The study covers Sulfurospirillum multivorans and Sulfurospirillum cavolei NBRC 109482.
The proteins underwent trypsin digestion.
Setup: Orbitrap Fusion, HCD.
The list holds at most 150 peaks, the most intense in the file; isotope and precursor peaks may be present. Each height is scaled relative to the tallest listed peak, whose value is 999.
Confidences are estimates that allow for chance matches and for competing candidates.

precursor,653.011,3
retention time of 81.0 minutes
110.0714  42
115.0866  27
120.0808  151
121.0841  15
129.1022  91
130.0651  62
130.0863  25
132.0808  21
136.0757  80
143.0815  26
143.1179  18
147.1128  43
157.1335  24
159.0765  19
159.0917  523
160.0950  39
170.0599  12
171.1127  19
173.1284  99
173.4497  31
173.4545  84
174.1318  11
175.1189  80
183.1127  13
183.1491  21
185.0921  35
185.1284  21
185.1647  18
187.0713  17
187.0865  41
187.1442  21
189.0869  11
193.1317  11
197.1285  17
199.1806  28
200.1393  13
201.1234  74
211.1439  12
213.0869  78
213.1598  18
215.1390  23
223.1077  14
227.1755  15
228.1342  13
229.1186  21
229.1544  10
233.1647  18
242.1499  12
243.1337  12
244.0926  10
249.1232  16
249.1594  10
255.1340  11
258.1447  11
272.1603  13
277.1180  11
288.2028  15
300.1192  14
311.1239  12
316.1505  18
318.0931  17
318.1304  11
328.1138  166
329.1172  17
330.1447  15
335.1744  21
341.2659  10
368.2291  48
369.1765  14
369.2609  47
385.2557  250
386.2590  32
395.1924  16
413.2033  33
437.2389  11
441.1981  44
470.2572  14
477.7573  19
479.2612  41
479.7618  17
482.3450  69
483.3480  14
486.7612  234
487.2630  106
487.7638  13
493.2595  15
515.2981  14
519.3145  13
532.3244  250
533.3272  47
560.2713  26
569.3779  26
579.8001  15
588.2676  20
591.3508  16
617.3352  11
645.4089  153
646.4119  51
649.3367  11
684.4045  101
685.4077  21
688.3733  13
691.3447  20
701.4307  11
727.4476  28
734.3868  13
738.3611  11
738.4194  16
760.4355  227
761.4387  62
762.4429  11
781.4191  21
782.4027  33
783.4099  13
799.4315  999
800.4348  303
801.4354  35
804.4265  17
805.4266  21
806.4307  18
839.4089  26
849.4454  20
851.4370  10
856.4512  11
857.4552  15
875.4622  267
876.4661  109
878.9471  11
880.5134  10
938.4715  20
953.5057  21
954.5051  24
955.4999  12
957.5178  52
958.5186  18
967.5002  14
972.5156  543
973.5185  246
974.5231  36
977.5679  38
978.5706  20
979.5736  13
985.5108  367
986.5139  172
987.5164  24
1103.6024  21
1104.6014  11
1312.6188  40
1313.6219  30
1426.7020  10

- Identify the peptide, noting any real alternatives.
  1. RLVLSDDWPDDLFPLR, very high, 99%

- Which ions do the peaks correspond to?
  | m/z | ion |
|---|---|
| 799.4315 | b7 |
| 972.5156 | y8 |
| 159.0917 | imm. W |
| 985.5108 | b8 |
| 800.4348 | b7 13C |
| 875.4622 | y7 |
| 385.2557 | y3 |
| 532.3244 | y4 |
| 973.5185 | y8 13C |
| 486.7612 | y8²⁺ |
| 760.4355 | y6 |
| 986.5139 | b8 13C |
| 328.1138 | PDD internal |
| 645.4089 | y5 |
| 120.0808 | imm. F |
| 876.4661 | y7 13C |
| 487.2630 | y8²⁺ 13C |
| 684.4045 | b6 |
| 173.1284 | LS-CO internal |
| 175.1189 | y1 |
| 213.0869 | PD internal |
| 201.1234 | LS internal |
| 482.3450 | b4 |
| 761.4387 | y6 13C |
| 957.5178 | a8 |
| 646.4119 | y5 13C |
| 368.2291 | y3-NH3 |
| 533.3272 | y4 13C |
| 369.2609 | b3 |
| 441.1981 | PDDL internal |
| 1312.6188 | b11 |
| 160.0950 | imm. W 13C |
| 974.5231 | y8 13C2 |
| 801.4354 | b7 13C2 |
| 185.0921 | PD-CO internal |
| 782.4027 | b7-NH3 |
| 386.2590 | y3 13C |
| 1313.6219 | b11 13C |
| 569.3779 | b5 |
| 954.5051 | y8-H2O |
| 987.5164 | b8 13C2 |
| 229.1186 | DL internal |
| 781.4191 | b7-H2O |
| 685.4077 | b6 13C |
| 183.1491 | PL-CO internal |
| 588.2676 | PDDLF internal |
| 477.7573 | y8-H2O²⁺ |
| 316.1505 | LSD internal |
| 958.5186 | a8 13C |
| 213.1598 | LV internal |
| 233.1647 | b4-NH3²⁺ |
| 185.1647 | LV-CO internal |
| 318.0931 | SDD internal |
| 329.1172 | PDD internal 13C |
| 579.8001 | y9²⁺ |
| 493.2595 | b8²⁺ |
| 288.2028 | y2 |
| 857.4552 | y7-H2O |
| 121.0841 | imm. F 13C |
| 515.2981 | y4-NH3 |
| 483.3480 | b4 13C |
| 967.5002 | b8-H2O |
| 183.1127 | LS-H2O internal |
| 783.4099 | b7-NH3 13C |
| 487.7638 | y8²⁺ 13C2 |
| 211.1439 | PL internal |
| 955.4999 | y8-H2O 13C |
| 193.1317 | y3²⁺ |
| 762.4429 | y6 13C2 |
| 174.1318 | LS-CO internal 13C |
| 341.2659 | a3 |

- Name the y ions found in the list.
  y1, y2, y3, y4, y5, y6, y7, y8 and y9.

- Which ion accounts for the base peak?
  m/z 799.4315 is b7: the first 7 residues (RLVLSDD), charge 1+.